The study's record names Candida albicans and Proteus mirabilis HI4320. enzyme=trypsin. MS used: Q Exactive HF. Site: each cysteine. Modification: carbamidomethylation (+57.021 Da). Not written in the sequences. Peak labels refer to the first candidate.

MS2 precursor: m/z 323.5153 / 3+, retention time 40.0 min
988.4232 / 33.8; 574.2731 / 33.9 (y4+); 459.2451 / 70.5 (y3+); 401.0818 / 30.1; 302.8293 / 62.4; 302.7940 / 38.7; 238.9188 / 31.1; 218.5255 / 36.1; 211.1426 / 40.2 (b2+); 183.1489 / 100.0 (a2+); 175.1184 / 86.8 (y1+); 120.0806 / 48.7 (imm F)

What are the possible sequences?
#1 LPLADFHR: near certain, 99%

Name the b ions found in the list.
b2.

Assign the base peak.
It is a2+ at m/z 183.1489: the first 2 residues (LP), charge 1+, minus CO.

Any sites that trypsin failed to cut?
Count: 0.